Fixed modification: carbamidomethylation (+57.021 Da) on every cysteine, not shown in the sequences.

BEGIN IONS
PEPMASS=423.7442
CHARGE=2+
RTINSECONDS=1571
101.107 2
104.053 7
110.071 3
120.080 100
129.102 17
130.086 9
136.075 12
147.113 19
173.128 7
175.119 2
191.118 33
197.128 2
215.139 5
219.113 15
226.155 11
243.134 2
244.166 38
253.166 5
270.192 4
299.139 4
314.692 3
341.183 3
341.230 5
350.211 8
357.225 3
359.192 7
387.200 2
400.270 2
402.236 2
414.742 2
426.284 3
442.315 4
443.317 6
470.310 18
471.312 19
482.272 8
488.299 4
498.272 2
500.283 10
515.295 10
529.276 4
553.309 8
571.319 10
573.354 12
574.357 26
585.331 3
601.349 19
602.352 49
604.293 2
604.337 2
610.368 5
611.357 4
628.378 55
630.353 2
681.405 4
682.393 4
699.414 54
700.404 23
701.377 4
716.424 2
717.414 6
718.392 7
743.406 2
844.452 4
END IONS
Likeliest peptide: FAIRPDK [0.98]
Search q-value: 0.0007
From protein: NADH-cytochrome b5 reductase 3 (CYB5R3, P00387)
Residues: 157-163
Observed mass: 845.474 Da
Order not shown by the fragments: P5-D6
Fragment assignments: 101.107: imm K | 120.080: imm F | 129.102: y(1)-H2O | 130.086: y(1)-NH3 | 147.113: y(1) | 191.118: a(2) | 219.113: b(2) | 270.192: internal IR | 314.692: y(5)^2 | 341.183: y(3)-H2O | 341.230: internal AIR | 350.211: y(6)^2 | 359.192: y(3) | 414.742: parent-H2O^2 | 482.272: internal IRPD | 488.299: b(4) | 498.272: y(4)-NH3 | 515.295: y(4) | 610.368: y(5)-H2O | 628.378: y(5) | 681.405: y(6)-H2O | 682.393: y(6)-NH3 | 699.414: y(6)

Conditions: Organism(s): Homo sapiens. Recorded for this sample: material: retinal pigment epithelium, organelle-enriched fraction; clinical group: no AMD (Minnesota Grading System stage 1). Digest: trypsin. Note that the instrument was Orbitrap Fusion Lumos.